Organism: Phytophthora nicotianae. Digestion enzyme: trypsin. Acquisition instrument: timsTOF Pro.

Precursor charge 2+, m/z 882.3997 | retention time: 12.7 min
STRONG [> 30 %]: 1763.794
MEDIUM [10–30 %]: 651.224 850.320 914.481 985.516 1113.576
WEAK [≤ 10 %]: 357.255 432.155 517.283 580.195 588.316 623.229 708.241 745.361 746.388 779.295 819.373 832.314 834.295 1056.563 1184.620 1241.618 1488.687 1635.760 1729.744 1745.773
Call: GAM(ox)C(cam)SGAGAAPAGTAC(cam)PLK
How sure: very high, 99%
Other possibilities: none in contention
Modifications: oxidation on M3, carbamidomethylation on C4 and carbamidomethylation on C16 | Theoretical neutral mass: 1762.7801 Da | Mass error: +2.7 ppm | Matched intensity: 94% | Cleavages seen: 12 of 18 | Measured neutral mass: 1762.785 Da
Fragment annotation:
1763.794,parent
914.481,y9
850.320,b10
985.516,y10
1113.576,y12
651.224,b7
779.295,b9
1241.618,y14
746.388,y7
1488.687,y16
832.314,b10-H2O
708.241,b8
1635.760,y17
1184.620,y13
1056.563,y11
517.283,y4
588.316,y5
623.229,a7
357.255,y3
580.195,b6